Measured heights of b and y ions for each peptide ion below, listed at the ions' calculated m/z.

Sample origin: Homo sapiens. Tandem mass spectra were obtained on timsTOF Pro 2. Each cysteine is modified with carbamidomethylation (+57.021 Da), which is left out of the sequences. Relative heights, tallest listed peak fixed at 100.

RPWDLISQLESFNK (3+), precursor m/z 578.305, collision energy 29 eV
334.679 46 b5²⁺
391.221 34 b6²⁺
408.224 53 y3
434.737 50 b7²⁺
495.256 50 y4
498.767 55 b8²⁺
555.267 36 b4
555.309 100 b9²⁺
624.299 15 y5
668.352 35 b5
737.383 98 y6
740.378 10 y12²⁺
781.436 65 b6
865.441 26 y7
868.468 17 b7
952.473 56 y8
996.526 23 b8

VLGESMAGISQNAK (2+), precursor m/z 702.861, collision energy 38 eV
270.181 60 b3
399.224 28 b4
460.251 62 y4
486.256 32 b5
547.283 21 y5
617.296 34 b6
660.367 12 y6
717.389 100 y7
788.426 21 y8
919.467 23 y9
1006.499 22 y10
1073.530 20 b11
1135.541 24 y11
1192.563 16 y12
1305.647 46 y13

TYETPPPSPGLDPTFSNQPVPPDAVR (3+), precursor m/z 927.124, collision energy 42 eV
327.682 86 y6²⁺
345.224 48 y3
425.743 81 y8²⁺
495.209 33 b4
546.793 33 y10²⁺
557.304 52 y5
592.261 52 b5
654.357 35 y6
689.314 50 b6
753.425 51 y7
762.894 57 y14²⁺
850.478 84 y8
873.399 6 b8
953.987 100 y18²⁺
978.537 18 y9
1027.473 55 b10
1179.612 44 y11
1255.584 14 b12
1687.785 28 b16

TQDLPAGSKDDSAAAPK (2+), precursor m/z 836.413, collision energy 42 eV
244.166 100 y2
345.140 79 b3
1046.511 58 y11
1128.517 74 b11
1214.601 51 y13
1428.660 100 b15

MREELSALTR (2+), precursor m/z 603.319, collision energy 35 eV
389.251 25 y3
417.191 36 b3
546.234 33 b4
547.320 88 y5
659.318 100 b5
660.404 79 y6
746.350 38 b6
789.446 41 y7
817.387 62 b7
918.489 52 y8
930.471 74 b8
1031.519 26 b9

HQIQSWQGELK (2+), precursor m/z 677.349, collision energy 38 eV
260.197 52 y2
379.209 74 b3
389.239 71 y3
446.261 54 y4
507.267 59 b4
574.320 93 y5
847.431 87 y7
908.437 9 b7
965.459 100 b8
975.489 73 y8
1088.573 93 y9
1207.585 66 b10
1216.632 63 y10

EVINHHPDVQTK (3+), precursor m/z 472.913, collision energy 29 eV
344.187 62 y6²⁺
376.219 60 y3
475.287 54 y4
538.268 51 y9²⁺
594.810 100 y10²⁺
687.367 24 y6

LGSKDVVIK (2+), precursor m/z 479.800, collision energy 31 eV
258.145 53 b3
260.197 45 y2
359.265 48 y3
386.240 34 b4
458.334 70 y4
501.267 71 b5
573.361 41 y5
600.335 76 b6
699.404 100 b7
701.456 45 y6
788.488 46 y7
812.488 45 b8
845.509 94 y8

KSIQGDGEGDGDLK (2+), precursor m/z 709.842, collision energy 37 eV
260.197 100 y2
432.245 34 y4
457.277 66 b4
604.294 65 y6
629.325 56 b6
686.347 35 b7
790.358 35 y8
815.389 30 b8
905.385 44 y9
962.406 57 y10
987.438 30 b10
1044.459 32 b11
1090.465 19 y11
1159.486 41 b12
1203.549 63 y12
1272.570 27 b13
1290.581 13 y13

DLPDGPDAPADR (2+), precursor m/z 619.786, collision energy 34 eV
458.236 88 y4
529.273 100 y5
741.353 83 y7
798.374 66 y8
878.389 97 b9
913.401 80 y9
1010.454 91 y10